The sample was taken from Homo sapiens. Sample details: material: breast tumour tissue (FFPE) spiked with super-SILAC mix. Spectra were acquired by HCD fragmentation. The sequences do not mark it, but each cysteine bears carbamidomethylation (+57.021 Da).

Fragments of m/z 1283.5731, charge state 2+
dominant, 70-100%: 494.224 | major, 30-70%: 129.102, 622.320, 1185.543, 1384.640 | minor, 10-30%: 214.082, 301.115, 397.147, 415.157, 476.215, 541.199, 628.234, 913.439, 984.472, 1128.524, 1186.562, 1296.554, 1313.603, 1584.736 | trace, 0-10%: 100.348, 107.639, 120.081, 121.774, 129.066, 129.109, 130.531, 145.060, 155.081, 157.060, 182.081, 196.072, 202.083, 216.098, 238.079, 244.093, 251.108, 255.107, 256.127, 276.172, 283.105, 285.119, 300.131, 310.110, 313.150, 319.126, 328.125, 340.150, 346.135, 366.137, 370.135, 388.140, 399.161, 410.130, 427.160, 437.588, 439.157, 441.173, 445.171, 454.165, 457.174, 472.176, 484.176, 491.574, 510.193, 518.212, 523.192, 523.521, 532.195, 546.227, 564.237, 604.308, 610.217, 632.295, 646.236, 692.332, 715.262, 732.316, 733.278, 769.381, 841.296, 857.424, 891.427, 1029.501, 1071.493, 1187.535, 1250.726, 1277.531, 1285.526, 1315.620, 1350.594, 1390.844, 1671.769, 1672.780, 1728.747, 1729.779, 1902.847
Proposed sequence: SSGGGSSGSSSGSSIAQGGSAGSFKPGTGY
Probability: 0.99
Next best: none in contention
Chemical formula: C103H160N32O45 | Explained intensity: 57% | Backbone bonds with an ion: 16 of 29 | Protein match: Corneodesmosin (CDSN, Q15517) | Stretches of unproven order: S1-G5, S6-S9, S10-G12, S14-I15, G22-S23, P26-G27, T28-G29
Assignments: imm. F (120.081); int(AG) (129.066); int(SG) (145.060); int(PG) (155.081); b2-H2O (157.060); y1 (182.081); int(SGG) (202.083); b3-H2O (214.082); int(GSA) (216.098); int(PGT) (256.127); int(PGTG) (313.150); b5-H2O (328.125); y3 (340.150); b5 (346.135); b6-H2O (415.157); y5-H2O (476.215); y5 (494.224); y6-H2O (604.308); y6 (622.320); b9-H2O (646.236); b10-H2O (733.278); y7 (769.381); y9 (913.439); y10 (984.472); y11 (1071.493); y12 (1128.524); y13 (1185.543); y28-H2O++ (1187.535); y14-NH3 (1296.554); y14 (1313.603); y15 (1384.640); y17 (1584.736); y18 (1671.769); y18 isotope (1672.780); y21 (1902.847)